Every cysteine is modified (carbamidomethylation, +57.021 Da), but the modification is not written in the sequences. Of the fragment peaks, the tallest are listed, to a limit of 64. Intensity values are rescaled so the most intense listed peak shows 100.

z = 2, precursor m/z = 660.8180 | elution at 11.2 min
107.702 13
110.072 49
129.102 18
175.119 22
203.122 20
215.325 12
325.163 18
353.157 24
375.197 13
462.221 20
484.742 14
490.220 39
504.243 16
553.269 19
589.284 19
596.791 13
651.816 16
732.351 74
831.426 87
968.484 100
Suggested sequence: GASHHVLDEAER, probability 99%
Modifications: none; Monoisotopic mass: 1319.6218 Da; Share of listed intensity explained: 90%; Bond coverage: 8 of 11; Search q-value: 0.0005; Precursor neutral mass: 1319.621 Da
Fragment annotation: 110.07 = imm(H) | 175.12 = y1 | 325.16 = a4 | 353.16 = b4 | 375.20 = y3 | 462.22 = a5 | 484.74 = y8(2+) | 490.22 = b5 | 504.24 = y4 | 553.27 = y9(2+) | 589.28 = b6 | 596.79 = y10(2+) | 651.82 = prec-18(2+) | 732.35 = y6 | 831.43 = y7 | 968.48 = y8

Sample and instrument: The proteins had been digested by trypsin. What were the spectra measured on? Q Exactive HF.